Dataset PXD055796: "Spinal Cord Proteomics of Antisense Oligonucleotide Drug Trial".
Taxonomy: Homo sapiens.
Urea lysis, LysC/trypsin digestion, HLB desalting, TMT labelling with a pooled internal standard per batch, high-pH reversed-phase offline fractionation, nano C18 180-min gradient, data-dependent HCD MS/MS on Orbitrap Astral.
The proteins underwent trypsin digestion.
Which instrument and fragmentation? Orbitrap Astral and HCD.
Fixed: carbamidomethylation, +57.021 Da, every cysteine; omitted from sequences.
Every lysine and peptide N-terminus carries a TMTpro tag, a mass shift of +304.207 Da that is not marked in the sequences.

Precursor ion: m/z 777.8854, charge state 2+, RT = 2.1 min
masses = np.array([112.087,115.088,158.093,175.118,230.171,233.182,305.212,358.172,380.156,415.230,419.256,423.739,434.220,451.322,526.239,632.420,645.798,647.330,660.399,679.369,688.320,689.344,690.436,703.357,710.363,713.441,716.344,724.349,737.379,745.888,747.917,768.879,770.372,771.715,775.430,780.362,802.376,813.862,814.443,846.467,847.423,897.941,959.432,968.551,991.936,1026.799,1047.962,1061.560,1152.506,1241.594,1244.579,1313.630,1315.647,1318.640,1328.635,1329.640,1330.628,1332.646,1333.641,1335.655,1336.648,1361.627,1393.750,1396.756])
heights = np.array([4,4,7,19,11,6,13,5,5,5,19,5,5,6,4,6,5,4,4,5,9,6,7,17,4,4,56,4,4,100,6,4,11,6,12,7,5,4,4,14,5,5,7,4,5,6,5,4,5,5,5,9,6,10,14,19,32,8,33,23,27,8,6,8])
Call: NLQDAM(+15.99)QVCR [probable, 90%]
Mass error: -3.4 ppm
Bonds covered: 6 of 9
Protein: T-complex protein 1 subunit gamma (CCT3, P49368)
Location: 390-399
Residues whose order the peaks leave open: L2-Q3, M6-Q7, V8-C9
Fragment annotation: 745.89 parent-CH4SO++, 175.12 y1, 419.26 b1, 846.47 b5, 775.43 b4, 158.09 y1-NH3, 780.36 y6, 434.22 y3, 112.09 imm(R-NH3), 660.40 b3, 768.88 parent-H2O++